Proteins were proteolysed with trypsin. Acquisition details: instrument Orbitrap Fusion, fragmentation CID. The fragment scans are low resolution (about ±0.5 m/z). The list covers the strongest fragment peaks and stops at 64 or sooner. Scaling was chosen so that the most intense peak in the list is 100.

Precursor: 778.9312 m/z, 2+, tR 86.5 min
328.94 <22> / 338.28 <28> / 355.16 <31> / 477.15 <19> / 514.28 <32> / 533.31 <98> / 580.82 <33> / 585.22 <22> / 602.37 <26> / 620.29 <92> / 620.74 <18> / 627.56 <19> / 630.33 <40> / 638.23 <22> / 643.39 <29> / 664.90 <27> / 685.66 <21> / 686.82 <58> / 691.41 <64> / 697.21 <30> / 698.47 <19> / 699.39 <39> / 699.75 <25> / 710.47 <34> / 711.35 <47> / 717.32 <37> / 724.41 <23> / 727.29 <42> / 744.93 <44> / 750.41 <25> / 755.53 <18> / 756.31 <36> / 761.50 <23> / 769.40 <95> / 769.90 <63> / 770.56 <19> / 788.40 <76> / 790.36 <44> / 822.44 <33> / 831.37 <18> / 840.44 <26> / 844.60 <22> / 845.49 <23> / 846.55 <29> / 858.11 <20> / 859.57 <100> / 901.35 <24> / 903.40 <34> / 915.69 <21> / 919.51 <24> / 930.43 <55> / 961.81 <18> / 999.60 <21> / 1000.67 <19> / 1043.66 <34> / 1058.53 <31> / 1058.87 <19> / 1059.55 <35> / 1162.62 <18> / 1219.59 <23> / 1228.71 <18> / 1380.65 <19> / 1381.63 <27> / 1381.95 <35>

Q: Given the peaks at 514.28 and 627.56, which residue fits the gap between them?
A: Peak-to-peak difference 113.28; matches leucine or isoleucine (L/I), residue mass 113.08.

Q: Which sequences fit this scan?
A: LAITDLAAADIEGKR (99%)

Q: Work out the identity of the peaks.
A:
602.37 → y5
717.32 → y6
788.40 → y7
859.57 → y8
930.43 → y9
1043.66 → y10
630.33 → y12²⁺
686.82 → y13²⁺
514.28 → b5
627.56 → b6
698.47 → b7
769.40 → b8
840.44 → b9
822.44 → b9-H2O
769.90 → precursor-H2O²⁺

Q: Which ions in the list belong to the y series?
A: y5, y6, y7, y8, y9, y10, y12 and y13.

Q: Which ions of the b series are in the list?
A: b5, b6, b7, b8 and b9.

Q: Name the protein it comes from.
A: Phosphoglycerate kinase (AB1Y20_015805, A0AB34K1V0), residues 4 to 18.

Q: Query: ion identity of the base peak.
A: That's y8 at m/z 859.57, in other words the last 8 residues (AADIEGKR), charge 1+.